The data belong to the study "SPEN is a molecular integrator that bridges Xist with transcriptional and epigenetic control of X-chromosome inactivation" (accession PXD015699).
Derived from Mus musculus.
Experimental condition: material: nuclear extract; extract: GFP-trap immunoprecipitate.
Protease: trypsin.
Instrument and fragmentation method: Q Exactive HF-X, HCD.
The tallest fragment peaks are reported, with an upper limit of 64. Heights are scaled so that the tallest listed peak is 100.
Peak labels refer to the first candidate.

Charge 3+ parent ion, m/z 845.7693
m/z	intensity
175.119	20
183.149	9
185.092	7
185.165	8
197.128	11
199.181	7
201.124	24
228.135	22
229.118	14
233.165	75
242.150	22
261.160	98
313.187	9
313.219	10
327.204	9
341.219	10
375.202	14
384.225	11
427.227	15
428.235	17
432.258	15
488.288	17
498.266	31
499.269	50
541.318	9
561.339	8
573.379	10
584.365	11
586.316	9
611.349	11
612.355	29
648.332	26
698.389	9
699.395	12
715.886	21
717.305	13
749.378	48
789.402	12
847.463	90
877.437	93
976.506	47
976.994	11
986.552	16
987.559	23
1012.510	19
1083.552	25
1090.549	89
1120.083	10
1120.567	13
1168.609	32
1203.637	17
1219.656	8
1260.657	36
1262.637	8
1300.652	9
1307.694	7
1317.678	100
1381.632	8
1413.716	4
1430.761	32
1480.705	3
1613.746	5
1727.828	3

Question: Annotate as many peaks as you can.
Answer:
175.119: y1
432.258: y4
648.332: y6
749.378: y7
877.437: y8
976.506: y9
1090.549: y10
1203.637: y11
1260.657: y12
1317.678: y13
1430.761: y14
715.886: y14 2+
1300.652: y13-NH3
228.135: int IGG
327.204: int LNV
341.219: int IGGL
375.202: int FIGG
384.225: int GLNV

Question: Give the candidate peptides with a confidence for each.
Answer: [Acetyl]-ENSQLCKLFIGGLNVQTSESGLR
Confidence: good
Lower-ranked matches: ENSQLCK[Acetyl]LFIGGLNVQTSESGLR (speculative)
Localization is not certain.